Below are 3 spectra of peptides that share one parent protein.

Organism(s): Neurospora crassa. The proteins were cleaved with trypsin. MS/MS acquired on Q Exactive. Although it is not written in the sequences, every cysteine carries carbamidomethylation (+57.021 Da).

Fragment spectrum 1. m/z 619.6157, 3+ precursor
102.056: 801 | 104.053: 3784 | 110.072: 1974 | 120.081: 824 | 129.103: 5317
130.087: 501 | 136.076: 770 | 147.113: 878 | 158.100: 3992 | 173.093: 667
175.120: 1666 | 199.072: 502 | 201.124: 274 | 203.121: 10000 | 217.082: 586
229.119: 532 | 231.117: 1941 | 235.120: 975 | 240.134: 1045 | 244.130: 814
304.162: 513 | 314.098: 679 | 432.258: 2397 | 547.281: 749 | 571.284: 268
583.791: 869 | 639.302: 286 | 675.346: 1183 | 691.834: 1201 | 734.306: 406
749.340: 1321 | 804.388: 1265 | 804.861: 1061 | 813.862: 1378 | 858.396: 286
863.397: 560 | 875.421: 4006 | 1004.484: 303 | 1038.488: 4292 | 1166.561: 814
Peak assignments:
y1	175.120
y2	304.162
y3	432.258
y4	547.281
y5	675.346
y6	804.388
y7	875.421
y8	1038.488
y9	1166.561
y9++	583.791
y11++	691.834
y12++	749.340
y13++	813.862
y14++	863.397
b2	231.117
y7-NH3	858.396
y10-H2O++	639.302
y13-H2O++	804.861
a2	203.121
internal SE-H2O	199.072
internal VE-CO	201.124
internal SE	217.082
internal VE	229.119
internal DK	244.130
imm. E	102.056
imm. M	104.053
imm. Y	136.076
Proposed sequence: MVEDSEKYAEQDKER (0.99)

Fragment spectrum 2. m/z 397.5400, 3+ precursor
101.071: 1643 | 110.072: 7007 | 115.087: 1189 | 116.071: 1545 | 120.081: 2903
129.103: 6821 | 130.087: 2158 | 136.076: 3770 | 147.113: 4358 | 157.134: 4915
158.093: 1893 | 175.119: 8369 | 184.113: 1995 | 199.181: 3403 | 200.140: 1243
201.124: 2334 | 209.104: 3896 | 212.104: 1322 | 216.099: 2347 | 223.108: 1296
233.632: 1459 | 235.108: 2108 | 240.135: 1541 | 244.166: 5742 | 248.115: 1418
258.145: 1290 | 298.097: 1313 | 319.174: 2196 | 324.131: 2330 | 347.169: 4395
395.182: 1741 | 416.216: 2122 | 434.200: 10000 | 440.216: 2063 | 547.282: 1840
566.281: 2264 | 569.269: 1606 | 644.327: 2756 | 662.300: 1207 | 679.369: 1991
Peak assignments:
y1	175.119
y3	347.169
y4	434.200
y5	547.282
y6	662.300
b2	258.145
b4	416.216
b6	644.327
y1-NH3	158.093
b2-H2O	240.135
Proposed sequence: KETGIDLSGDR (0.99)

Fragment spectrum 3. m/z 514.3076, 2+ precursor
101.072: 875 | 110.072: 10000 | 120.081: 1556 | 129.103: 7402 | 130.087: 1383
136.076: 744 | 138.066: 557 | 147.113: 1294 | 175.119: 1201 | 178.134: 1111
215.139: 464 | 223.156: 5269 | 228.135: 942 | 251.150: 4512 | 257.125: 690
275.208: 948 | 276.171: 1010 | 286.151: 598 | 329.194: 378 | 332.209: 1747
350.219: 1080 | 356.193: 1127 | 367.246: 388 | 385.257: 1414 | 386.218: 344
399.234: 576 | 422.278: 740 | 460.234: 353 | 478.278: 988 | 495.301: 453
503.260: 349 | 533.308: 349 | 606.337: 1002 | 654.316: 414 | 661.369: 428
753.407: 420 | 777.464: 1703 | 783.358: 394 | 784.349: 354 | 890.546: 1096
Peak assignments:
y1	147.113
y2	275.208
y3	422.278
y6	777.464
y7	890.546
b2	251.150
b3	350.219
b4	478.278
b5	606.337
b6	753.407
y1-H2O	129.103
y1-NH3	130.087
y4-NH3	533.308
y5-NH3	661.369
b3-H2O	332.209
a2	223.156
internal VQ	228.135
internal QQ	257.125
internal FK	276.171
internal VQQ	356.193
internal VQQF	503.260
imm. Q	101.072
imm. H	110.072
imm. F	120.081
Proposed sequence: HLVQQFKK (0.99)

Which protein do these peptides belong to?
Iron-sulfur cluster biogenesis chaperone, mitochondrial (hsp70-5, Q7RVX2).

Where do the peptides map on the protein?
HLVQQFKK (277-284), KETGIDLSGDR (284-294), MVEDSEKYAEQDKER (553-567).

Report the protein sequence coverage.
Coverage = 33/668 residues = 5%.